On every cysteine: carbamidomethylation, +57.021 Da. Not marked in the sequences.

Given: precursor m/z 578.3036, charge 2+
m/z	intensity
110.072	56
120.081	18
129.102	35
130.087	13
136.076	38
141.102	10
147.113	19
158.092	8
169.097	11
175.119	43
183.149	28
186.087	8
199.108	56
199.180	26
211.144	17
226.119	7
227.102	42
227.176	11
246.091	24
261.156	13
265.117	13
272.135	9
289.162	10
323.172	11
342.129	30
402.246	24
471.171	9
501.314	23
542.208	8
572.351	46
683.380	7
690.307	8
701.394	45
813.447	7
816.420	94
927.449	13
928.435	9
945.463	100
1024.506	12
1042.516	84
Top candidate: LPEDEAVINR
Chance of being right: 99%
Lower-ranked matches: n/a
Modified residues: none
Elemental formula: C49H82N14O18
Explained intensity: 69%
Backbone bonds with an ion: 9 of 9
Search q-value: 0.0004
Measured neutral mass: 1154.593 Da
Residues the ladder does not order: none
Ions assigned: y_1 at 175.119, y_2 at 289.162, y_3 at 402.246, y_4 at 501.314, y_5 at 572.351, y_6 at 701.394, y_7 at 816.420, y_8 at 945.463, y_9 at 1042.516, b_2 at 211.144, y_1-NH3 at 158.092, y_2-NH3 at 272.135, y_6-H2O at 683.380, y_8-H2O at 927.449, y_8-NH3 at 928.435, y_9-H2O at 1024.506, a_2 at 183.149, int. PE-CO at 199.108, int. PE at 227.102, int. PED at 342.129, int. PEDE at 471.171, int. PEDEA at 542.208

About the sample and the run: Species listed for the study: Spodoptera frugiperda and Trichoplusia ni. Experimental condition: strain: Sf21; material: cells; extract: tryptic peptides, high pH reversed-phase prefractionated; method: MaxQuant Andromeda peak list, HCD FTMS. Protease for the digest: trypsin. The peak lists were processed by MaxQuant, which moves fragments of known charge to their 1+ m/z.